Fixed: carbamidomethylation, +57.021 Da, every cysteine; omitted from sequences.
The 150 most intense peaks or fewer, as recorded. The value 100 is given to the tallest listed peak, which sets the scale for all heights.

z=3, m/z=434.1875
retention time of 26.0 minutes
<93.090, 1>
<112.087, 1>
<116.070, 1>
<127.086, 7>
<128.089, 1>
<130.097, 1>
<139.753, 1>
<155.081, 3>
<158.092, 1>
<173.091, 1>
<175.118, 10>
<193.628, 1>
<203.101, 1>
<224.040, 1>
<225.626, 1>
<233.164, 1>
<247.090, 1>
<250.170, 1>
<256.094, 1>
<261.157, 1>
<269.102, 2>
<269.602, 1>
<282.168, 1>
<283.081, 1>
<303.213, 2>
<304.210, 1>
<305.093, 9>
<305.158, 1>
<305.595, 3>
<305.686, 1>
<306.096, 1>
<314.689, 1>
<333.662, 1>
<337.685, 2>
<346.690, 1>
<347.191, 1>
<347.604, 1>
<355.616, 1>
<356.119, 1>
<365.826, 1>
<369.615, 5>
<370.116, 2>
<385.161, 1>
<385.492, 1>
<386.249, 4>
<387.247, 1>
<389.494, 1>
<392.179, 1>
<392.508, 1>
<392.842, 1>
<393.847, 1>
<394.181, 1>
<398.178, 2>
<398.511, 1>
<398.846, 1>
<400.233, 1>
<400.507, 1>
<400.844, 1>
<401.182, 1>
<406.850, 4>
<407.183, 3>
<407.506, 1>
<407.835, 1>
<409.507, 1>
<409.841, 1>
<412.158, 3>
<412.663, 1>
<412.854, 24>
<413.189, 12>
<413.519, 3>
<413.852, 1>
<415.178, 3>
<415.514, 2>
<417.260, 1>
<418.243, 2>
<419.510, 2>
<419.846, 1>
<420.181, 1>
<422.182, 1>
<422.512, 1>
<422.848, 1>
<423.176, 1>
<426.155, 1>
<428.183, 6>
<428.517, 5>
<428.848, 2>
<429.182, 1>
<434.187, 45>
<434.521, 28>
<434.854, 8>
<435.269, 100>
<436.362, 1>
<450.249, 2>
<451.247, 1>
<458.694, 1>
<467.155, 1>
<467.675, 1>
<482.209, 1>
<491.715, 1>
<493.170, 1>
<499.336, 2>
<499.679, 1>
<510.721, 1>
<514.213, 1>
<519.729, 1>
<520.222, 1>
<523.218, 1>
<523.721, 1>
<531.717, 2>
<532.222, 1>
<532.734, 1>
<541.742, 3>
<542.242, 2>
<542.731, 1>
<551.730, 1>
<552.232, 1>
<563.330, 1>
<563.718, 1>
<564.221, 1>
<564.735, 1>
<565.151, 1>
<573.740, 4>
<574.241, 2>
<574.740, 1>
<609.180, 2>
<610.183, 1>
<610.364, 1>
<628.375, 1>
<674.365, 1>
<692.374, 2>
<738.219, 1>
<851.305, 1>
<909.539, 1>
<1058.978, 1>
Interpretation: GPTEADELM(ox)KR plus a calcium ion in place of two protons (+37.947 Da), site not determined - good
Neutral mass: 1299.541 Da
Annotated peaks: 112.087 imm(R-NH3) | 127.086 a2 | 128.089 a2 M+1 | 155.081 b2 | 158.092 y1-NH3 | 175.118 y1 | 193.628 y3-CH4SO^2 | 225.626 y3^2 | 250.170 y4-CH4SO^2 | 282.168 y4^2 | 303.213 y2 | 314.689 y5-CH4SO^2 | 337.685 y5-H2O^2 | 346.690 y5^2 | 347.191 y5^2 M+1 | 386.249 y3-CH4SO | 412.854 parent-CH4SO^3 | 413.189 parent-CH4SO^3 M+1 | 415.178 y10^3 | 415.514 y10^3 M+1 | 423.176 y6^2 | 428.183 parent-H2O^3 | 428.517 parent-H2O^3 M+1 | 428.848 parent-H2O^3 M+2 | 429.182 parent-H2O^3 M+3 | 434.187 parent^3 | 434.521 parent^3 M+1 | 434.854 parent^3 M+2 | 450.249 y3 | 458.694 y7^2 | 499.336 y4-CH4SO | 514.213 y8-H2O^2 | 523.218 y8^2 | 523.721 y8^2 M+1 | 541.742 y9-CH4SO^2 | 542.242 y9-CH4SO^2 M+1 | 563.330 y4 | 563.718 b10^2 | 564.221 b10^2 M+1 | 564.735 y9-H2O^2 | 573.740 y9^2 | 574.241 y9^2 M+1 | 574.740 y9^2 M+2 | 609.180 b6 | 610.183 b6 M+1 | 628.375 y5-CH4SO | 674.365 y5-H2O | 692.374 y5 | 738.219 b7 | 851.305 b8

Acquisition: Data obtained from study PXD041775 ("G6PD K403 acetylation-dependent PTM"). The biological material was derived from Homo sapiens. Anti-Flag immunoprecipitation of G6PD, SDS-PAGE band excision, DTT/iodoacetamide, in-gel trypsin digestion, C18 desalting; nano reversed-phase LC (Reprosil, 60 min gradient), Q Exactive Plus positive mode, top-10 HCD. Conditions of this sample: strain: HEK293T; material: immunoprecipitated Flag-tagged G6PD (gel band); extract: anti-Flag immunoprecipitation, in-gel tryptic digest. The sample was digested using trypsin. Fragmentation was carried out by HCD.